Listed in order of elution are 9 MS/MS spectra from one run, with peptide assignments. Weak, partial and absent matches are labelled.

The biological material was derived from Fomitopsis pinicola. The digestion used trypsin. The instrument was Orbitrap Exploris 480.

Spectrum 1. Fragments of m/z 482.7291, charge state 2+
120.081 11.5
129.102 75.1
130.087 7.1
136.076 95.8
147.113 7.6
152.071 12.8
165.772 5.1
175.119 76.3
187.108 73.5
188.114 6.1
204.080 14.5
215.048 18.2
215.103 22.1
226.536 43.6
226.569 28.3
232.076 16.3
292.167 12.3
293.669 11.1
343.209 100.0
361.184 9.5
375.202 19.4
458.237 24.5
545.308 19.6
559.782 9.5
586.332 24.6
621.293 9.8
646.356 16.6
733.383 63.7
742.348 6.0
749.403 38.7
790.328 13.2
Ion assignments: 175.119 is y1; 361.184 is y3; 545.308 is y5; 646.356 is y6; 733.383 is y7; 232.076 is b2; 790.328 is b8; 204.080 is a2
Putative peptide: AC(+57.02)STAIADR 90%

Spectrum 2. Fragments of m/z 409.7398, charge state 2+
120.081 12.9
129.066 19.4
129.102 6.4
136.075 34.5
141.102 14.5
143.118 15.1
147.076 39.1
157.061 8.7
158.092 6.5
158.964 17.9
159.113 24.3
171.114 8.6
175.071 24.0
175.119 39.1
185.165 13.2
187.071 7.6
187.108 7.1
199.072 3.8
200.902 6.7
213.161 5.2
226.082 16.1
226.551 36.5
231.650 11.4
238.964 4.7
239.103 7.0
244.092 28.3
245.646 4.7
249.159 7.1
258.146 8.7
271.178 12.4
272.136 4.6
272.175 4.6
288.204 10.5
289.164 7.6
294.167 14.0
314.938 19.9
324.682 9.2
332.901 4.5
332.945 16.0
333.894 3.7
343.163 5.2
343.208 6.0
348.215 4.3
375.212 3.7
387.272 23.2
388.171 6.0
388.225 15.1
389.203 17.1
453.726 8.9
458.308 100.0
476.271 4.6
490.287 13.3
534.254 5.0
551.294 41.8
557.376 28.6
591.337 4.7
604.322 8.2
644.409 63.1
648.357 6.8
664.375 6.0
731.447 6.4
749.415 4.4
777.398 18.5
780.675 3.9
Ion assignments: 175.119 is y1; 288.204 is y2; 387.272 is y3; 458.308 is y4; 557.376 is y5; 644.409 is y6; 731.447 is y7; 175.071 is b2; 158.092 is y1-NH3; 271.178 is y2-NH3; 157.061 is b2-H2O; 244.092 is b3-H2O; 343.163 is b4-H2O; 147.076 is a2; 143.118 is internal-VA-CO; 159.113 is internal-SV-CO; 171.114 is internal-VA; 185.165 is internal-VI-CO; 187.108 is internal-SV; 213.161 is internal-VI; 258.146 is internal-SVA
Putative peptide: SSSVAVIR 99%

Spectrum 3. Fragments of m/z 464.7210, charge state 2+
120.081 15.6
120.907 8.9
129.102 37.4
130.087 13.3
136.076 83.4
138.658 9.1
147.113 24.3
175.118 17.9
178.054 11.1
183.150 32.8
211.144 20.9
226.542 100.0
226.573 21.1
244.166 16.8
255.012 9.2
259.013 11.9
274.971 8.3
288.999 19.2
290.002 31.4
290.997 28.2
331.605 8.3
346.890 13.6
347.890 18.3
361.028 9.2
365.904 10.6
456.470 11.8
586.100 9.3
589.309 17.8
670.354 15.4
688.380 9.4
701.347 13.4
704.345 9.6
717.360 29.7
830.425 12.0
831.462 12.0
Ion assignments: no ion series assigned
Putative peptide: unidentified

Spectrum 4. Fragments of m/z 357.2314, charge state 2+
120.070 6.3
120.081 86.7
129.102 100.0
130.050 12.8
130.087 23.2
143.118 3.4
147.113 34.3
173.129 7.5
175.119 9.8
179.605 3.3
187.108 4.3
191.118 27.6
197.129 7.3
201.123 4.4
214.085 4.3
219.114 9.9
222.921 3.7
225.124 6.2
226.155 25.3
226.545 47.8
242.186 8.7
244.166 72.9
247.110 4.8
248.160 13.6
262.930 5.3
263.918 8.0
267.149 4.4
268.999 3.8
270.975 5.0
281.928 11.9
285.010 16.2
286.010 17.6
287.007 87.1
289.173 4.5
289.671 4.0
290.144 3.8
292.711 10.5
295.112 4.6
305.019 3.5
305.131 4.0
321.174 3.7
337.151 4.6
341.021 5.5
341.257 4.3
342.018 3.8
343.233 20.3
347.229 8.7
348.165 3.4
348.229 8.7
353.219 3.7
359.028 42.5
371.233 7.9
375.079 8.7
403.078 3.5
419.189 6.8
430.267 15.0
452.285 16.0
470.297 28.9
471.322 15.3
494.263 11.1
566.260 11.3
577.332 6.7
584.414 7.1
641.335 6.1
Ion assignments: no ion series assigned
Putative peptide: no peptide assigned

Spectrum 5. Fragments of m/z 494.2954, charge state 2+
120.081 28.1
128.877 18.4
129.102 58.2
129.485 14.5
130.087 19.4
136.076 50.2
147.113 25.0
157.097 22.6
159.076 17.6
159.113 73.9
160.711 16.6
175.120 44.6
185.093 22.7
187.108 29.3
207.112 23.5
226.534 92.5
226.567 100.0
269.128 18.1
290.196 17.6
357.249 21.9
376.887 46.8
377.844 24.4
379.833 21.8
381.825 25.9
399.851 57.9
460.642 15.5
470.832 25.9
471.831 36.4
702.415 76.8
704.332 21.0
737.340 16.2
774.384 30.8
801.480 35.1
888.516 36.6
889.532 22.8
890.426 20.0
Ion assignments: 147.113 is y1; 702.415 is y7; 801.480 is y8; 888.516 is y9; 187.108 is b2; 129.102 is y1-H2O; 130.087 is y1-NH3; 159.113 is a2
Putative peptide: VSVGSQVAIK 90%

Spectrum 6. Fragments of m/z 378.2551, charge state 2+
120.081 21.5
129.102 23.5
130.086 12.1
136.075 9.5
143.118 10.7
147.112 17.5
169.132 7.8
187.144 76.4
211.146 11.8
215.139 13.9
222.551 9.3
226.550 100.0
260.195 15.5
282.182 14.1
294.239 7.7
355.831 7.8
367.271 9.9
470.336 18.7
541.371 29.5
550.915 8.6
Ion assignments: 147.112 is y1; 260.195 is y2; 470.336 is y4; 541.371 is y5; 215.139 is b2; 129.102 is y1-H2O; 130.086 is y1-NH3; 187.144 is a2; 211.146 is internal-PL; 282.182 is internal-LAP
Putative peptide: TLAPLIK 75%

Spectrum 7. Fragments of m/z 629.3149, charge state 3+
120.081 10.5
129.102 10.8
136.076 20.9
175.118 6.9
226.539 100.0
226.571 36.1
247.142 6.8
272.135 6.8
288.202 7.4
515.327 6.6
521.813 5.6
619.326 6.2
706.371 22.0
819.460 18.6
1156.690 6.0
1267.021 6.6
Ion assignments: no ion series assigned
Putative peptide: unidentified

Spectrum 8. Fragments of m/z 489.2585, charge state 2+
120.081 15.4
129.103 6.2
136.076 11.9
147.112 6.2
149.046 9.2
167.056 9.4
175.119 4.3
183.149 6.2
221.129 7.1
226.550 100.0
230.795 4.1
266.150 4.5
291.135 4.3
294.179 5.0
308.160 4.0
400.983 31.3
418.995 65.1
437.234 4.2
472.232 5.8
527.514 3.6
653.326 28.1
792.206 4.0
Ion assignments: 147.112 is y1; 294.179 is y2; 653.326 is y5; 129.103 is y1-H2O; 308.160 is b3-NH3; 120.081 is imm(F)
Putative peptide: NPLPDFFK 75%

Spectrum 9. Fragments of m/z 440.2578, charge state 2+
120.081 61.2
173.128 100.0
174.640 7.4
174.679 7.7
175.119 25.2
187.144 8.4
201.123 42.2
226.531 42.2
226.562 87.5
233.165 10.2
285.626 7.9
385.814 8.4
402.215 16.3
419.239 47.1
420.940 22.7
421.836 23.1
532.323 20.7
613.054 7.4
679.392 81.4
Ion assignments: 175.119 is y1; 419.239 is y3; 532.323 is y4; 679.392 is y5; 201.123 is b2; 402.215 is y3-NH3; 173.128 is a2; 120.081 is imm(F)
Putative peptide: SLFIPFR 85%